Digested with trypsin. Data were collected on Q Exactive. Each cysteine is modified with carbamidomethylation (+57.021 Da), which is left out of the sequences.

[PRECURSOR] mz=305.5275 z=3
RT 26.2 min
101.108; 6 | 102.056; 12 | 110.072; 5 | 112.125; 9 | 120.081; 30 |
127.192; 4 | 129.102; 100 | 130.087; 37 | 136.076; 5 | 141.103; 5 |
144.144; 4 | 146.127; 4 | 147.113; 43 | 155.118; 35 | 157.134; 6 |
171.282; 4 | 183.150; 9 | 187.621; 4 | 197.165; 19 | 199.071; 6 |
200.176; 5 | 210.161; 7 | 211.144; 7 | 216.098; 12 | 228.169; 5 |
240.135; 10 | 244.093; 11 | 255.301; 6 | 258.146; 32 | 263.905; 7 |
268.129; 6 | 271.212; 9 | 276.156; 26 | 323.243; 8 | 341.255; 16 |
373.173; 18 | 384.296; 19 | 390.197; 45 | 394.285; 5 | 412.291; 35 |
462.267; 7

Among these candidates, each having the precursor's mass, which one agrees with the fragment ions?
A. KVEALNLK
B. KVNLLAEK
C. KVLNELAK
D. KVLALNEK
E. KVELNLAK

Choice D (KVLALNEK).

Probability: 99%
Ion assignments:
- y1-H2O, 129.102
- y3, 390.197
- y1, 147.113
- y1-NH3, 130.087
- b4, 412.291
- y2-H2O, 258.146
- y2, 276.156
- a4, 384.296
- y3-NH3, 373.173
- b3, 341.255
- imm E, 102.056
- internal NE-CO, 216.098
- internal NE, 244.093
- b3-H2O, 323.243
- b2-H2O, 210.161
- b2-NH3, 211.144
- a1, 101.108
- b4-H2O, 394.285
- b2, 228.169
- a2, 200.176